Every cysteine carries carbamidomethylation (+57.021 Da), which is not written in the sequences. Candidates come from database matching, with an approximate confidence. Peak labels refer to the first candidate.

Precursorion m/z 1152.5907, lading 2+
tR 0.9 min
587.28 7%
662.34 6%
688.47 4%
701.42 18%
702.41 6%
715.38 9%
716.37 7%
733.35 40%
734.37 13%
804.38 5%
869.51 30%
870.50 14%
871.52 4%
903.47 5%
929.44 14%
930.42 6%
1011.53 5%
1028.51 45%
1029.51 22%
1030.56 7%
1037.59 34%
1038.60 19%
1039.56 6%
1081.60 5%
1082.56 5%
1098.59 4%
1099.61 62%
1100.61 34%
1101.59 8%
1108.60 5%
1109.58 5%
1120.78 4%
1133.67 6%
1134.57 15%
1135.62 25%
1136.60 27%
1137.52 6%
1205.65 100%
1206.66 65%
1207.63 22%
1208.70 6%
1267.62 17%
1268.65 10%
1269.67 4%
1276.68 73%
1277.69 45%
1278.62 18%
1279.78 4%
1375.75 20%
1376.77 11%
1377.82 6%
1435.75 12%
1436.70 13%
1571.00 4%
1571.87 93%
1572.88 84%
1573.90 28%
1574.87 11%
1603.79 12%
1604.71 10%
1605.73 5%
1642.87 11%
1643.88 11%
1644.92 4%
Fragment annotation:
| m/z | ion |
|---|---|
| 587.28 | y5-NH3 |
| 662.34 | b6 |
| 688.47 | y14 2+ |
| 701.42 | y6 |
| 702.41 | y6 iso1 |
| 715.38 | b7-H2O |
| 733.35 | b7 |
| 734.37 | b7 iso1 |
| 869.51 | y8 |
| 870.50 | y8 iso1 |
| 929.44 | b9 |
| 930.42 | b9 iso1 |
| 1011.53 | b10-NH3 |
| 1028.51 | b10 |
| 1029.51 | b10 iso1 |
| 1037.59 | y10 |
| 1038.60 | y10 iso1 |
| 1081.60 | b11-H2O |
| 1099.61 | b11 |
| 1100.61 | b11 iso1 |
| 1108.60 | y11 |
| 1205.65 | y12 |
| 1206.66 | y12 iso1 |
| 1267.62 | b13 |
| 1268.65 | b13 iso1 |
| 1276.68 | y13 |
| 1277.69 | y13 iso1 |
| 1375.75 | y14 |
| 1376.77 | y14 iso1 |
| 1435.75 | b15 |
| 1436.70 | b15 iso1 |
| 1571.87 | y16 |
| 1572.88 | y16 iso1 |
| 1603.79 | b17 |
| 1604.71 | b17 iso1 |
| 1642.87 | y17 |
| 1643.88 | y17 iso1 |
Plausible peptides:
1. FGQQ(+0.98)EAAPVVAPAPAPAPEVQTK | 0.45
2. FGQ(+0.98)QEAAPVVAPAPAPAPEVQTK | 0.40
3. none of these | 0.15
Same sequence; the site is what is uncertain.

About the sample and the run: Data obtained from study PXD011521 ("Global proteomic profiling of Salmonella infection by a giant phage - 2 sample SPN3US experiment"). Digestion of the proteins employed trypsin. What were the spectra measured on? LTQ Orbitrap Velos. Fragment masses are of low resolution, good to about 0.5 m/z.